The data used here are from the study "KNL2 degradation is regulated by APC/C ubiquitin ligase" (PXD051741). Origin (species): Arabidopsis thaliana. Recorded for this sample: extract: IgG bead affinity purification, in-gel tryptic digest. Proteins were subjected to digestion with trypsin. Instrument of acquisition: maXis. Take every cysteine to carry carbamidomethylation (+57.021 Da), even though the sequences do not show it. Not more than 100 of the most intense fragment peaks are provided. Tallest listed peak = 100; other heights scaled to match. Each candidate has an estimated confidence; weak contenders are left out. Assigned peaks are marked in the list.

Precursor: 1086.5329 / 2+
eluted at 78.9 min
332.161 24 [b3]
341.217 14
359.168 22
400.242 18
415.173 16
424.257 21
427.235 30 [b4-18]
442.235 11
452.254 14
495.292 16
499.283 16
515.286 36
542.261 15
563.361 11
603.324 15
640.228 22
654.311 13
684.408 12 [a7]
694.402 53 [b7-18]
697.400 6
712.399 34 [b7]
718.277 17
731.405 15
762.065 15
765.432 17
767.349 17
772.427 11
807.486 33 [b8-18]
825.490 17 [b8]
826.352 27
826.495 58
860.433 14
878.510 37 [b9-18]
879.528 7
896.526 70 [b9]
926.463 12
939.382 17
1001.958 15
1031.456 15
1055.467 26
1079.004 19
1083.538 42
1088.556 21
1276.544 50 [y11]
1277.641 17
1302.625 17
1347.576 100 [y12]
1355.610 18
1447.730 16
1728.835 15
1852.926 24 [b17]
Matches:
- MLSIPGLIAPNEIQDEMVDS 0.90
Chemical formula: C93H154N22O33S2; Calculated mass: 2171.0490 Da; Error: +1.0 ppm; Intensity explained: 40%; Bond coverage: 5 of 19; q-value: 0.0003; Protein match: Protein EXPORTIN 1A (XPO1, Q9SMV6); Species: Arabidopsis thaliana